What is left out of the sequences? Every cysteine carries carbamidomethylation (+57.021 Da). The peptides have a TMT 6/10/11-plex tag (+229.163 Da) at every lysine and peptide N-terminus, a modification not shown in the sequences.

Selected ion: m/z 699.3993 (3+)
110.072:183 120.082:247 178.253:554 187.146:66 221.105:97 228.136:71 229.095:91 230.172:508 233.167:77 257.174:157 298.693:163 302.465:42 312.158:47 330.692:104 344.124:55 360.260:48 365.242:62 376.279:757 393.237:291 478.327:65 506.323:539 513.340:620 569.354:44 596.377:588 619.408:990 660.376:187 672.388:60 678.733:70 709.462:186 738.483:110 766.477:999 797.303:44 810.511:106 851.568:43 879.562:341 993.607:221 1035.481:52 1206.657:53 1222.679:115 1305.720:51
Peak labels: y1 376.279, y2 513.340, y2(2+) 257.174, y3 660.376, y3(2+) 330.692, b1 393.237, b2 506.323, b3 619.408, b4 766.477, b5 879.562, b6 993.607, b8 1222.679, y3-CH4SO 596.377, y3-CH4SO(2+) 298.693, y4-CH4SO 709.462, y5-CH4SO 810.511, b9-H2O 1305.720, a1 365.242, a2 478.327, a4 738.483, a5 851.568, int(LN) 228.136, int(NN) 229.095, int(NND) 344.124, Imm-H 110.072, Imm-F 120.082, whole tag 230.172
Call: YILFLNNDTIM[Oxidation]HK
Chance of being right: 99%
Other candidates: none
Theoretical neutral mass: 2095.1542 Da
Precursor error: +10.4 ppm
Matched intensity: 86%
Cleavages seen: 10 of 12
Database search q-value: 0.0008
Protein: Glycosyl transferase family 2 (Dhaf_4474, B8FWH8)
Protein positions: 85-97
Order not fixed by the main ion series: N7-D8, T9-I10

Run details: This one is from Desulfitobacterium hafniense DCB-2. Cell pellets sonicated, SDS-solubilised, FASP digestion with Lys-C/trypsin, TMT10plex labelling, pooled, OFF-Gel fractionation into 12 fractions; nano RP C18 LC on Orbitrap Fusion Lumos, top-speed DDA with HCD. Sample details: strain: DCB-2; material: cells; extract: OFF-Gel peptide fraction; fraction: 09. The protein sample was treated with trypsin for digestion. The instrument was Orbitrap Fusion Lumos, and the fragmentation method was HCD.